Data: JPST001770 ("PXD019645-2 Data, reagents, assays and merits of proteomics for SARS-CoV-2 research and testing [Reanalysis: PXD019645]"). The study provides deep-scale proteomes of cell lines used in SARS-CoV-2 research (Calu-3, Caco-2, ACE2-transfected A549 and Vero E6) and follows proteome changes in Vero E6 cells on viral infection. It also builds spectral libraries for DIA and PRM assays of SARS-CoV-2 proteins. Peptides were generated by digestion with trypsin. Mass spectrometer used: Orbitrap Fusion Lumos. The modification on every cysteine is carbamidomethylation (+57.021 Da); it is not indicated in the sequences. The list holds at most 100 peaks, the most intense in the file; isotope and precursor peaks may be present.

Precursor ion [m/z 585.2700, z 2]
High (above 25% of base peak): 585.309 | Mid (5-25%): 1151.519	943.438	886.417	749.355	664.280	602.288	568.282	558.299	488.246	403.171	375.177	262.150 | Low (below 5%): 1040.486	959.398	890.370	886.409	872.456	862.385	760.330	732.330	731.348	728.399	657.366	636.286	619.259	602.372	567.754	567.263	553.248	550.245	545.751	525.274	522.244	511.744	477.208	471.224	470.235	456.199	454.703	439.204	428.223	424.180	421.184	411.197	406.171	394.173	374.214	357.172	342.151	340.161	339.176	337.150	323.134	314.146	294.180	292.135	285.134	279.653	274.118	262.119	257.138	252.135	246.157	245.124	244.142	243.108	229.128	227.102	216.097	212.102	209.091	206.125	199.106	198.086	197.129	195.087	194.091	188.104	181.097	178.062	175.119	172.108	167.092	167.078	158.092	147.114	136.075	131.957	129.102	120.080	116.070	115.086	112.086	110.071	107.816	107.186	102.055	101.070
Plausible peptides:
1) EPGHFNPESR - 99%
PTMs: none | Molecular formula: C50H72N16O17 | Calculated monoisotopic mass: 1168.5261 Da | Mass error: -0.6 ppm | Cleavages seen: 8 of 9 | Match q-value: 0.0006 | Residues whose order the peaks leave open: P7-E8
Assignments: 749.355 y6 | 602.288 y5 | 488.246 y4 | 375.177 y6(2+) | 262.150 y2 | 943.438 y8 | 403.171 b4-18 | 664.280 b6-18 | 886.417 y7 | 175.119 y1 | 1040.486 y9 | 550.245 b5-18 | 167.092 int GH-28 | 110.071 H immonium | 471.224 y4-17 | 890.370 b8-18 | 195.087 int GH | 199.106 a2 | 209.091 b2-18 | 454.703 b8(2+) | 212.102 int NP | 421.184 b4 | 227.102 b2 | 285.134 int HF | 158.092 y1-17 | 439.204 int PGHF | 245.124 y2-17 | 257.138 int HF-28 | 456.199 int GHFN | 262.119 int FN | 120.080 F immonium | 470.235 y4-18 | 731.348 y6-18 | 732.330 y6-17 | 511.744 y9-18(2+) | 244.142 y2-18 | 553.248 int PGHFN | 112.086 R-17 immonium | 102.055 a1